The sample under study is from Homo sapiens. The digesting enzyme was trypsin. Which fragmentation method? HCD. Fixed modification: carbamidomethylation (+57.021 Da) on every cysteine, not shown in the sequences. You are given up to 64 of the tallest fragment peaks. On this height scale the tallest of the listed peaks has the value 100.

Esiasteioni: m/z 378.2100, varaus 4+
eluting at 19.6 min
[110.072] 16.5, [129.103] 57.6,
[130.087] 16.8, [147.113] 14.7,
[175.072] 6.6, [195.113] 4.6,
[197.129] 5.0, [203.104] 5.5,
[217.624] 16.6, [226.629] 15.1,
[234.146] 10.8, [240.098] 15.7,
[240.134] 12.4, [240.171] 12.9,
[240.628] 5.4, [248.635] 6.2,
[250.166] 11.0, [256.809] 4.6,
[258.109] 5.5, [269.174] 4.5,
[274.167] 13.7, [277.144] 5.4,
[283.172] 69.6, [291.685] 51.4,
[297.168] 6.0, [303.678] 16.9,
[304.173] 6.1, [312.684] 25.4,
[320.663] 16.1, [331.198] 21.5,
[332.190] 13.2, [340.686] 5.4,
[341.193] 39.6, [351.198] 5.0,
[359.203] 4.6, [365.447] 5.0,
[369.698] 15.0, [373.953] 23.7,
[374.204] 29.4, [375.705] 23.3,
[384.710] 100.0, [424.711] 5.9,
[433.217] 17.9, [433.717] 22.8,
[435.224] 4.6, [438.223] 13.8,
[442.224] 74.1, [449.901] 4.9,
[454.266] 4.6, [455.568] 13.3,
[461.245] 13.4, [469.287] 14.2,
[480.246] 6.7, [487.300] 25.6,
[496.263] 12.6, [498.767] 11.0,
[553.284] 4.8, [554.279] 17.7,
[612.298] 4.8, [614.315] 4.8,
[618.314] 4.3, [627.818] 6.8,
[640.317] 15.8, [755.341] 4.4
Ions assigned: imm(H) = 110.072 | b2²⁺ = 129.103 | y1-NH3 = 130.087 | y1 = 147.113 | y2 = 234.146 | int(EQ-H2O) = 240.098 | b2-NH3 = 240.171 | y7³⁺ = 256.809 | int(EQ) = 258.109 | y5-H2O²⁺ = 303.678 | y5-NH3²⁺ = 304.173 | y5²⁺ = 312.684 | y3 = 331.198 | y6-H2O²⁺ = 332.190 | y6²⁺ = 341.193 | p-NH3⁴⁺ = 373.953 | p-NH3⁴⁺ M+1 = 374.204 | y7-H2O²⁺ = 375.705 | y7²⁺ = 384.710 | y8-H2O²⁺ = 433.217 | b8-NH3²⁺ = 435.224 | int(SGHR) = 438.223 | y8²⁺ = 442.224 | y12³⁺ = 461.245 | y4-H2O = 469.287 | y4 = 487.300 | y9²⁺ = 498.767 | y10-NH3²⁺ = 554.279 | y11-H2O²⁺ = 618.314
Proposed sequence: KKEQLDSGHRPSK
Confidence: secure
Chemical formula: C63H108N22O21
Theoretical neutral mass: 1508.8059 Da
Precursor mass error: +3.3 ppm
Share of listed intensity explained: 62%
Bond coverage: 11 of 12
Species: Homo sapiens
Order not fixed by the main ion series: E3-Q4